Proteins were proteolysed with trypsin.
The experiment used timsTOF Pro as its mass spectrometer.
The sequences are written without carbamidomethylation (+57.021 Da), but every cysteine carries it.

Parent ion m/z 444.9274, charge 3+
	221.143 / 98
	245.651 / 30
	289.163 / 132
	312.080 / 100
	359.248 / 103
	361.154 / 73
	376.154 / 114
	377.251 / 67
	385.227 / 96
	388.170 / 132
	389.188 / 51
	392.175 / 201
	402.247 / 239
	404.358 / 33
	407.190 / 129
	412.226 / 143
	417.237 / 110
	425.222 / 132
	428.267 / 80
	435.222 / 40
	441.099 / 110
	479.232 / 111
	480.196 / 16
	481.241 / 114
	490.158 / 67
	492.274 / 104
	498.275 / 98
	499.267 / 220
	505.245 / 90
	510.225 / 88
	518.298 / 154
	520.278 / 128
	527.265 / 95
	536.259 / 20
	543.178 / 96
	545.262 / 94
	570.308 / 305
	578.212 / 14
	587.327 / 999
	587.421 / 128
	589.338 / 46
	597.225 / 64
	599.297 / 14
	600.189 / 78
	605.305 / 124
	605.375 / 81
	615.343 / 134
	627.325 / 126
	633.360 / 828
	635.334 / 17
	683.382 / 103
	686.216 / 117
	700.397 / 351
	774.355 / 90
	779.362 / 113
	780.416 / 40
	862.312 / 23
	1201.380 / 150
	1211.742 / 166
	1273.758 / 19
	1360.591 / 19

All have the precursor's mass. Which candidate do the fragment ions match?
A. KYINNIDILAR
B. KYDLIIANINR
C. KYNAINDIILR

Best fit: B
b and y ions matched in the spectrum: 0 for A, 6 for B and 0 for C.

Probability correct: 0.99
Peaks accounted for: y2 (289.16), b3-H2O (389.19), y3 (402.25), b3 (407.19), y4-NH3 (499.27), b4 (520.28), y5-NH3 (570.31), y5 (587.33), b5-H2O (615.34), b5 (633.36), y6-NH3 (683.38)